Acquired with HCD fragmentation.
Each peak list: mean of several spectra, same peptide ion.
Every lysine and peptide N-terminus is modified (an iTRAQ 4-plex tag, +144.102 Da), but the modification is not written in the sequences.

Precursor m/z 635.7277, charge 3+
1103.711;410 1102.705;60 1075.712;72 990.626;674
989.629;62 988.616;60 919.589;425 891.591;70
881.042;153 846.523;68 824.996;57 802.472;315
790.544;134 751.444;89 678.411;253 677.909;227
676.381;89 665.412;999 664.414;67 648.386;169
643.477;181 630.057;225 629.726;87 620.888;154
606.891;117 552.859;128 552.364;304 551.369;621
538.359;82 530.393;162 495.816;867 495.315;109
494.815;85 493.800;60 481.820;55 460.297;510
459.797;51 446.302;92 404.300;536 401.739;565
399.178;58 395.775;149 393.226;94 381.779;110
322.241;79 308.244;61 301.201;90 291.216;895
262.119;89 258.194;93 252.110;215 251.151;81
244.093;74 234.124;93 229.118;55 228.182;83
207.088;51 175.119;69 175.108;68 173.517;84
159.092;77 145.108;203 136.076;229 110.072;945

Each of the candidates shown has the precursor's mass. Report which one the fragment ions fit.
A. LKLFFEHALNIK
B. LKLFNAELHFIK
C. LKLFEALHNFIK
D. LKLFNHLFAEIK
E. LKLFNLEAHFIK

C, peptide LKLFEALHNFIK. Matching the b and y ions to the spectrum gives 9 for A, 11 for B, 22 for C, 9 for D and 11 for E.

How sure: firm, 99%
Peak labels: y1 (291.216), y2 (404.300), y3 (551.369), y4 (665.412), y5 (802.472), y5(2+) (401.739), y7(2+) (493.800), b1 (258.194), b2 (530.393), b3 (643.477), b3(2+) (322.241), b4 (790.544), b4(2+) (395.775), b5 (919.589), b5(2+) (460.297), b6 (990.626), b6(2+) (495.816), b7 (1103.711), b7(2+) (552.364), b8(2+) (620.888), b9(2+) (677.909), b10(2+) (751.444), y4-NH3 (648.386), y5-NH3(2+) (393.226), a5 (891.591), a7 (1075.712), precursor-H2O(3+) (629.726), precursor-NH3(3+) (630.057), int NF-CO (234.124), int LH (251.151), int HN (252.110), int NF (262.119), int HNF (399.178), imm(H) (110.072), tag ion (145.108), b7(2+)+i (552.859), b9(2+)+i (678.411)